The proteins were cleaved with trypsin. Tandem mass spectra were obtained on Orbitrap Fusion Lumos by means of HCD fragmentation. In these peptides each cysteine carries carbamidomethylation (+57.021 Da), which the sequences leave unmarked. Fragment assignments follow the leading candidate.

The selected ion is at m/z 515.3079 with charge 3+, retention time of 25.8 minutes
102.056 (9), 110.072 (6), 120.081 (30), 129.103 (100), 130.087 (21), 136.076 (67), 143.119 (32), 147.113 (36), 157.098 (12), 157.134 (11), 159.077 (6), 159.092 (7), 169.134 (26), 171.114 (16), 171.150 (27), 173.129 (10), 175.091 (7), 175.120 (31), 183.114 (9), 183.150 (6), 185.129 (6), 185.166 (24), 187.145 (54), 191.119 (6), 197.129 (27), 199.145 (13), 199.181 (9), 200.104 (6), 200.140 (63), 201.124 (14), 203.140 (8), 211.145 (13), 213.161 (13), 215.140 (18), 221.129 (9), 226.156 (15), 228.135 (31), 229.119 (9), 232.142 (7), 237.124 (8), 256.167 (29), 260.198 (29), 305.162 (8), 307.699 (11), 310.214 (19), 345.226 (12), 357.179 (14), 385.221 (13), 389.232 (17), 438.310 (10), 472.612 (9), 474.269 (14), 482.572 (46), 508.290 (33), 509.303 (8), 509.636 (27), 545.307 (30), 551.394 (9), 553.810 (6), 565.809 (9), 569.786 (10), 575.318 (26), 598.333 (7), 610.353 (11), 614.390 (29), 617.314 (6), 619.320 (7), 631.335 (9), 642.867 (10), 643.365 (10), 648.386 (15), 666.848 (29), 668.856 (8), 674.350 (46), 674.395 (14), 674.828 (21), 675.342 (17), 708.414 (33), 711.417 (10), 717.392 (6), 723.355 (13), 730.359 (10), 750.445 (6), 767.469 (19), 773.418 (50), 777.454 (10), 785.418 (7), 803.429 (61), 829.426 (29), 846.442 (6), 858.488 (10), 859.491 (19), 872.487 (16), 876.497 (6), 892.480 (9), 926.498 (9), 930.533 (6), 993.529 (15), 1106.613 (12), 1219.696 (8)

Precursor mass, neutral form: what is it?
Computed: 1542.902 Da. Method: (m/z − 1.00728) × 3.

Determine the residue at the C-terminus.
K = lysine.

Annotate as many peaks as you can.
immonium E = 102.056 | y1-18 = 129.103 | y1-17 = 130.087 | immonium Y = 136.076 | y1 = 147.113 | b4-17^2 = 211.145 | b2 = 226.156 | y2 = 260.198 | y5^2 = 307.699 | internal-PVI = 310.214 | b4 = 438.310 | y12^3 = 472.612 | parent-18^3 = 509.303 | parent-17^3 = 509.636 | b5 = 551.394 | y9^2 = 553.810 | y10^2 = 610.353 | y5 = 614.390 | b11^2 = 642.867 | b11^2 M+1 = 643.365 | y12^2 = 708.414 | b7-17 = 750.445 | b7 = 767.469 | y6 = 777.454 | y7 = 892.480 | b8 = 930.533 | y8 = 993.529 | y9 = 1106.613 | y10 = 1219.696

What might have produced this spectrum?
KPVILTDYPKEIK
Estimated probability: 99%